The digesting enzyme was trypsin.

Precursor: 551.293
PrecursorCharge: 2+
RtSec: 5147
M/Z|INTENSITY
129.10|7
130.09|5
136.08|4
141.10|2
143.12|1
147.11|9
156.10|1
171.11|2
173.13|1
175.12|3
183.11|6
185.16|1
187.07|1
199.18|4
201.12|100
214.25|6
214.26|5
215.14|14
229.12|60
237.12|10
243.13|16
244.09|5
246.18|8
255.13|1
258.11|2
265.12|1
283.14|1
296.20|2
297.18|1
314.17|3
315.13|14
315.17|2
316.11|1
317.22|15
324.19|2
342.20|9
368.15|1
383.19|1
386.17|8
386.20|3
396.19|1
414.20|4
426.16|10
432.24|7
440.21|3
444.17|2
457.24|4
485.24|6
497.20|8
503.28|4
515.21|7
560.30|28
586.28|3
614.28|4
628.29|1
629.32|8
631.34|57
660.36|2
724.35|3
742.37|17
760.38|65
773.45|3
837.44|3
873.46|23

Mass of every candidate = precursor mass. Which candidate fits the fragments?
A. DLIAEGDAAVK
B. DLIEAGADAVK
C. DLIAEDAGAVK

Best fit: B

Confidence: 99%
Assigned peaks:
- 129.10: y1-H2O
- 130.09: y1-NH3
- 143.12: int. AV-CO
- 147.11: y1
- 171.11: int. AV
- 187.07: int. AD
- 201.12: a2
- 215.14: int. IE-CO
- 229.12: b2
- 243.13: int. IE
- 244.09: int. GAD
- 246.18: y2
- 258.11: int. EAG
- 314.17: int. IEA
- 315.13: int. AGAD
- 317.22: y3
- 324.19: b3-H2O
- 342.20: b3
- 432.24: y4
- 503.28: y5
- 560.30: y6
- 631.34: y7
- 742.37: y8-H2O
- 760.38: y8
- 873.46: y9